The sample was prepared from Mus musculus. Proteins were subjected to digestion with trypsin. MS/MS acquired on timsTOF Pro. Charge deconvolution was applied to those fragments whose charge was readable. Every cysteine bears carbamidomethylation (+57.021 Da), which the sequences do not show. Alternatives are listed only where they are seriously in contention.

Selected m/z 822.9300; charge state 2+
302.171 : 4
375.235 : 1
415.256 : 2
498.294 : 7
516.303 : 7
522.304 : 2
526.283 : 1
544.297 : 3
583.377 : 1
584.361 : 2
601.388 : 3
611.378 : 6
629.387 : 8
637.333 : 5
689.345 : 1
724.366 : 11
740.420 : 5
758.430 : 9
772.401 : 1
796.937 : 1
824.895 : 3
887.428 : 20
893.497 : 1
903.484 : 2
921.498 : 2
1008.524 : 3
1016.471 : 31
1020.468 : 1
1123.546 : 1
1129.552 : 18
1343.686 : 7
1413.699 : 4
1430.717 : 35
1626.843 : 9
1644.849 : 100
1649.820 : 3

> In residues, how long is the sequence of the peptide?
Length: 13 residues.

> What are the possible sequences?
1. TISK(hib)LEYSDFSIR 0.90

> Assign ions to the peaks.
y3 375.235, y4 522.304, y5 637.333, y6 724.366, y7 887.428, y8 1016.471, y9 1129.552, y10 1343.686, y11 1430.717, y12^2 772.401, b3 302.171, b4 516.303, b5 629.387, b6 758.430, b7 921.498, b8 1008.524, b9 1123.546, y11-NH3 1413.699, b4-H2O 498.294, b5-H2O 611.378, b6-H2O 740.420, b7-H2O 903.484, a5 601.388, a7 893.497, p 1644.849, int(ISK(hib)) 415.256, int(SK(hib)LE) 544.297